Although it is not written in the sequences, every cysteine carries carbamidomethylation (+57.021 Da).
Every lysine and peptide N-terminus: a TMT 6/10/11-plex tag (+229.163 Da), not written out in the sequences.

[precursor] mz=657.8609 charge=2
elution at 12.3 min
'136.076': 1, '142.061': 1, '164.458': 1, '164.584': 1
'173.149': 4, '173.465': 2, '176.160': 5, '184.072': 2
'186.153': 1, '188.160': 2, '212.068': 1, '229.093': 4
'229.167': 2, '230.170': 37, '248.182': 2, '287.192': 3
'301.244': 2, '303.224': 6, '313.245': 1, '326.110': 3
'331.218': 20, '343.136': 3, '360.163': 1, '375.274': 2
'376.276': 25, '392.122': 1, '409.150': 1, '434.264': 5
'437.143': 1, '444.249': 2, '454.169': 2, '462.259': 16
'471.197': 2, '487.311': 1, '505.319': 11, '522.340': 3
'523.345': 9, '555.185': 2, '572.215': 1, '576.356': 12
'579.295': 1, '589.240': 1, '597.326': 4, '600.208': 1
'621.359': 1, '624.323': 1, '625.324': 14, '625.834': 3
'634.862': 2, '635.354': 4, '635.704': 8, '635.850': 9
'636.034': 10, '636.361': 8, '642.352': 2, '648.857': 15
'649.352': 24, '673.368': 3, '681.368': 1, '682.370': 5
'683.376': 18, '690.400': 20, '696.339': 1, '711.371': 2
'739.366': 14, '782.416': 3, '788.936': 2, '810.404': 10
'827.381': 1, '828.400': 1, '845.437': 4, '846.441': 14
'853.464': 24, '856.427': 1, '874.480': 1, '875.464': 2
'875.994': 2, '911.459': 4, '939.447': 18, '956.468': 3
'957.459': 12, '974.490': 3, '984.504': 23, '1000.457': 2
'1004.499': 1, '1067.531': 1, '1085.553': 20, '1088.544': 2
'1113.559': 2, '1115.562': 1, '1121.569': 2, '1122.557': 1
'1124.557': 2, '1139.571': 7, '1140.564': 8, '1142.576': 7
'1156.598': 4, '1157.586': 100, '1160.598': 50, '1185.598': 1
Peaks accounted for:
m/z 376.276: y1+ +K
m/z 505.319: y2+ +E
m/z 576.356: y3+ +A
m/z 690.400: y4+ +N
m/z 853.464: y5+ +Y
m/z 984.504: y6+ +M
m/z 331.218: b1+ +T
m/z 462.259: b2+ +M
m/z 625.324: b3+ +Y
m/z 739.366: b4+ +N
m/z 810.404: b5+ +A
m/z 939.447: b6+ +E
m/z 487.311: y2-H2O+
m/z 673.368: y4-NH3+
m/z 444.249: b2-H2O+
m/z 303.224: a1+
m/z 434.264: a2+
m/z 597.326: a3+
m/z 711.371: a4+
m/z 648.857: precursor-H2O++
m/z 649.352: precursor-NH3++
m/z 136.076: immonium Y
m/z 230.170: intact tag
Proposed peptide: TMYNAEK
ID confidence: secure
Other possibilities: none close
Modifications: only the fixed ones
Cleavages seen: 6 of 6
Protein's organism: Chlamydomonas reinhardtii
Precursor neutral mass: 1313.707 Da

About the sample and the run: Material from Chlamydomonas reinhardtii was analysed. Recorded for this sample: material: extracellular vesicles from culture medium. The proteins had been digested by trypsin. These are HCD spectra acquired on Orbitrap Fusion.